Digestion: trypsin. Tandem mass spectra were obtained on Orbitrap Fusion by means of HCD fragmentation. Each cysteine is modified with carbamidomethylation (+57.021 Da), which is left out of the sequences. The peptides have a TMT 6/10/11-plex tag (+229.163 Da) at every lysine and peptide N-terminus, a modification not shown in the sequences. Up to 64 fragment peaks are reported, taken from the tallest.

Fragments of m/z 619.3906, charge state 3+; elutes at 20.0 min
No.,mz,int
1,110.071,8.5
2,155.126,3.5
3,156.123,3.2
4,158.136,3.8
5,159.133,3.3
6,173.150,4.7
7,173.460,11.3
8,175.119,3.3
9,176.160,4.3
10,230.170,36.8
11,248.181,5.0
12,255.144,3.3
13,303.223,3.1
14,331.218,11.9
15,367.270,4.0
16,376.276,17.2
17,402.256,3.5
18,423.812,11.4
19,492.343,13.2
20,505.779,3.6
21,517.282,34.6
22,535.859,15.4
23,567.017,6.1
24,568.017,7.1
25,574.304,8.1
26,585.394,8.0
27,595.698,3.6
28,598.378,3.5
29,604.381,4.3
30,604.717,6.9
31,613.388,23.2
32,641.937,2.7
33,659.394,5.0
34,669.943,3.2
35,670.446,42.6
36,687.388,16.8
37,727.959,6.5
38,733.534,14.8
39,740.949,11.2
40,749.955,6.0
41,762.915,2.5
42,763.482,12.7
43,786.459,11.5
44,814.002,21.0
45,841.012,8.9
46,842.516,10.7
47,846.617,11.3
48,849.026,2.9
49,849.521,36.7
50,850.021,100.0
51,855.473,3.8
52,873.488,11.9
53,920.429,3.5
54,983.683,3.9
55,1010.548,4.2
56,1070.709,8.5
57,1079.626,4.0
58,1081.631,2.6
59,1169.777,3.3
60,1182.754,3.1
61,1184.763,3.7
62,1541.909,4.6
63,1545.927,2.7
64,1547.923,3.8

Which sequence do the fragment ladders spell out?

The uncharged mass of the precursor at m/z 619.3906 (3+) is 1855.150 Da.

y ladder as read from the C-terminus, with water plus a proton (19.018) as the base:
y1 376.276: +357.258 = K(+229.16)
y2 733.534: +357.258 = K(+229.16)
y3 846.617: +113.083 = L/I
y4 983.683: +137.066 = H
y5 1070.709: +87.026 = S
y6 1169.777: +99.068 = V
Beyond the last y ion, up to the whole peptide (MH+): 686.38 = an unresolved gap

b series, N-terminal residue first, counted from a proton (1.007):
b1 331.218: +330.211 = T with the terminal +229.16
b2 402.256: +71.038 = A
b3 517.282: +115.026 = D
b4 574.304: +57.022 = G
b5 687.388: +113.084 = L/I
b6 786.459: +99.071 = V
b7 873.488: +87.029 = S
b8 1010.548: +137.060 = H
Interval from the last b ion to the full peptide (MH+ less H2O): 827.60 = an unresolved gap

The peptide comes out as TADGIVSHLKK, calculated mass 1855.150 Da. The steps do not tell L from I, so the letters chosen there are not shown by the ladders.

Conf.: 0.99
Peak assignments: y(8)++ 670.446; cleaved tag 230.170; b(3) 517.282; parent-H2O+++ 613.388; y(1) 376.276; b(5) 687.388; y(5)++ 535.859; y(2) 733.534; y(4)++ 492.343; y(10)++ 763.482; b(1) 331.218; b(7) 873.488; b(6) 786.459; y(3)++ 423.812; y(3) 846.617; b(10)++ 740.949; imm. H 110.071; y(5) 1070.709; b(4) 574.304; y(6)++ 585.394; y(9)++ 727.959; a(5) 659.394; b(8) 1010.548; y(2)++ 367.270; y(4) 983.683; b(7)-H2O 855.473; b(8)++ 505.779; b(2) 402.256; y(6) 1169.777; a(1) 303.223; y(7)++ 641.937